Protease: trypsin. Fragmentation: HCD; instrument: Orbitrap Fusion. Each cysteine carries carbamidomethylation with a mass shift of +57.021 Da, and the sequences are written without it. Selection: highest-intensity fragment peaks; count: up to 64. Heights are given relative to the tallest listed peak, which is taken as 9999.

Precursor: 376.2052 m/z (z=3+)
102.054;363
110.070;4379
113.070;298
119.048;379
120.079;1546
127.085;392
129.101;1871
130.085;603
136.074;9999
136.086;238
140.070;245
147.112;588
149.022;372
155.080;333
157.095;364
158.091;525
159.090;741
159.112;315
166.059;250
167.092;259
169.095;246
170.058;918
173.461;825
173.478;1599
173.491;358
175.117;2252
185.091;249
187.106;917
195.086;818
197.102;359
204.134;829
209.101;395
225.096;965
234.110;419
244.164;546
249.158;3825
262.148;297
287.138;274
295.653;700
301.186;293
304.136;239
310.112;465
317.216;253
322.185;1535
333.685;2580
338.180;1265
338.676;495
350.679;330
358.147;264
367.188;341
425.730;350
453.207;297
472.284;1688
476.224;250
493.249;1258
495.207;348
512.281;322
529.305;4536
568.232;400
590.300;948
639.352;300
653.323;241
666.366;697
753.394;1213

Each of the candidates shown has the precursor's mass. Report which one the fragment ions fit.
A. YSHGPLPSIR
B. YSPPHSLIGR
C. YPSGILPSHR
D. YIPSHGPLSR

Option D. Ion types: b and y; matched: 2 for A, 1 for B, 1 for C and 8 for D.

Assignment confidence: 99%
Annotation: y1 = 175.117 | y2 = 262.148 | y4 = 472.284 | y5 = 529.305 | y6 = 666.366 | y6^2 = 333.685 | y7 = 753.394 | y8^2 = 425.730 | y1-17 = 158.091 | y5-17 = 512.281 | a2 = 249.158 | int. GP-28 = 127.085 | int. GP = 155.080 | int. PS-28 = 157.095 | int. HG-28 = 167.092 | int. PS = 185.091 | int. HG = 195.086 | int. SH-28 = 197.102 | int. SH = 225.096 | int. PSHGP = 476.224 | imm H = 110.070 | imm Y = 136.074